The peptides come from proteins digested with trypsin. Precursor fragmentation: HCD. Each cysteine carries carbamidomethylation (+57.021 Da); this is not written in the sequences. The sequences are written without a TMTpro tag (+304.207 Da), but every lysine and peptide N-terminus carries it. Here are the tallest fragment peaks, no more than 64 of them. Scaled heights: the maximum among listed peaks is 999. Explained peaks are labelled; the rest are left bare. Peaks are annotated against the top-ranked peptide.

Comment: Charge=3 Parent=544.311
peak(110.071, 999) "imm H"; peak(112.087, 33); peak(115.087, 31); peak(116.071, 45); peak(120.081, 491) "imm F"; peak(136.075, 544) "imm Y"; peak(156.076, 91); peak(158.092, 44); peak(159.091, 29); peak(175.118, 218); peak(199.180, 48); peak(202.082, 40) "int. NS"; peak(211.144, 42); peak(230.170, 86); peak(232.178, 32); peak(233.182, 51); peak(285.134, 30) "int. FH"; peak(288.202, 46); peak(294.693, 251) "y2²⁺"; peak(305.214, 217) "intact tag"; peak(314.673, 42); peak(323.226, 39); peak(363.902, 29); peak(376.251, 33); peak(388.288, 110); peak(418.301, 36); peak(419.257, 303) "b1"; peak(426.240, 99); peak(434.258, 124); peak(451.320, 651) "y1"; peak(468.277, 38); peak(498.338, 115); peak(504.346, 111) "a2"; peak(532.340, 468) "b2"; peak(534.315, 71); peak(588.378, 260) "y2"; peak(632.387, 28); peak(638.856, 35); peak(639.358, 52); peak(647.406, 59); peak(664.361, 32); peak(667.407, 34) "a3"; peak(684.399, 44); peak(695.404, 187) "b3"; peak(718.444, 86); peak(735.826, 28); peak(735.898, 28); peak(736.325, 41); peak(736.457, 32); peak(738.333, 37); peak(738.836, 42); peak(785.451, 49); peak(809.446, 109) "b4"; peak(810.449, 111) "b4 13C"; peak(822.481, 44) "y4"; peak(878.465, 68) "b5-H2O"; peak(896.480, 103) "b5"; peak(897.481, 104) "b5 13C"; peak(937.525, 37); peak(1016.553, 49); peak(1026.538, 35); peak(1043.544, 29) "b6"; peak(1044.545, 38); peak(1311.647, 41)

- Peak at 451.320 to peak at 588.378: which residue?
  A residue mass of 137.059, that of histidine (H), matches the observed gap of 137.058.

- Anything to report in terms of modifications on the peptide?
  The answer is no.

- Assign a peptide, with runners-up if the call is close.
  NIYNSFHK (confidence 99%)

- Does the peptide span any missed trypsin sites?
  No, none.

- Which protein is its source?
  Sorting nexin-8 (SNX8, Q9Y5X2), residues 227 to 234.